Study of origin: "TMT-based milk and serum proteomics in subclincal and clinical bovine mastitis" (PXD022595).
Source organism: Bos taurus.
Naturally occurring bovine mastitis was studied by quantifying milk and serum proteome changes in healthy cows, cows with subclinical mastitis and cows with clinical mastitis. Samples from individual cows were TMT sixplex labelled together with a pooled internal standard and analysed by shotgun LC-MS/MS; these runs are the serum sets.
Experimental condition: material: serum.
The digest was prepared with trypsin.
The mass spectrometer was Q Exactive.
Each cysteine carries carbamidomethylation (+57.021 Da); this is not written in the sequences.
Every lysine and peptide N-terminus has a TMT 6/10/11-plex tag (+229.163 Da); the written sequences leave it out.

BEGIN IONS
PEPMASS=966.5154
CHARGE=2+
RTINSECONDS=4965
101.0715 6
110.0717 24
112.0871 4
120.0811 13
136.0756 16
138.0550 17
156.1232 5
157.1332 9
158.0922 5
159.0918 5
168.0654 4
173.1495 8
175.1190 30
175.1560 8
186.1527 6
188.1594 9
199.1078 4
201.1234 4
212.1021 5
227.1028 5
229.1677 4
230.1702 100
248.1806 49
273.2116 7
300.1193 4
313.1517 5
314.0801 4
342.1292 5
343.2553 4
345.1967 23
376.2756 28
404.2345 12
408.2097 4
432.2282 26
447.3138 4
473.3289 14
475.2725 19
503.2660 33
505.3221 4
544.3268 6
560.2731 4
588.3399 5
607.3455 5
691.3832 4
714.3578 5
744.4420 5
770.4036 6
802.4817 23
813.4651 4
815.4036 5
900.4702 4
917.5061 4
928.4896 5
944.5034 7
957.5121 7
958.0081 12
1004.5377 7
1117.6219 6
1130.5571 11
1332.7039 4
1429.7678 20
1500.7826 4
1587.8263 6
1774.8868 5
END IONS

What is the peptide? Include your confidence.
DSAPNTLSDLTTQALR (99%)

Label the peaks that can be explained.
230.1702 whole tag
503.2660 b3
175.1190 y1
432.2282 b2
345.1967 b1
802.4817 y7
1429.7678 y13
475.2725 a3
958.0081 precursor-NH3²⁺
404.2345 a2
1130.5571 b9
957.5121 precursor-H2O²⁺
1004.5377 y9
1587.8263 y15
101.0715 Q immonium
1117.6219 y10
815.4036 b6
158.0922 y1-NH3
313.1517 PNT internal
588.3399 y5
714.3578 b5
928.4896 b7
112.0871 R-NH3 immonium
1332.7039 y12
917.5061 y8
900.4702 y8-NH3
1500.7826 y14

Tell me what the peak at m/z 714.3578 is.
The peak at m/z 714.3578 comes from b5, that is, the first 5 residues (DSAPN), charge 1+.

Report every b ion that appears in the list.
b1, b2, b3, b5, b6, b7 and b9.

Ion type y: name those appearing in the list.
y1, y5, y7, y8, y9, y10, y12, y13, y14 and y15.